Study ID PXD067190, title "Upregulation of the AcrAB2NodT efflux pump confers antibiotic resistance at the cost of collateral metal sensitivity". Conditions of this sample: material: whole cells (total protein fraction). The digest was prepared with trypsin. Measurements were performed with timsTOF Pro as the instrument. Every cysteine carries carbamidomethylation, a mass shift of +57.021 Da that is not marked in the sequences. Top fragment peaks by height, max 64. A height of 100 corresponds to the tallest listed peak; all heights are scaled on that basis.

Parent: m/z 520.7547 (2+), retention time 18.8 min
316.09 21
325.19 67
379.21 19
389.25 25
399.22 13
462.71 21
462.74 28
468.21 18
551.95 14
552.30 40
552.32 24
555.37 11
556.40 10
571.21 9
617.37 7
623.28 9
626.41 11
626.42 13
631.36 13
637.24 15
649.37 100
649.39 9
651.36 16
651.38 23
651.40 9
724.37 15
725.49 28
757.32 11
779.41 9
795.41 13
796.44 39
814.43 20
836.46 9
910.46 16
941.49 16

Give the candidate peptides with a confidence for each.
EDFPYTIR - 0.99

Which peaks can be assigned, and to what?
649.37: y5 | 325.19: y5(2+) | 796.44: y6 | 389.25: y3 | 552.32: y4 | 631.36: y5-18 | 779.41: y6-17

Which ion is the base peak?
Peak at m/z 649.37, assigned y5: the last 5 residues (PYTIR), charge 1+.

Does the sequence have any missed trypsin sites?
Count: 0.

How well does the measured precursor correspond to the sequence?
Calc. m/z 520.7560, error -2.5 ppm.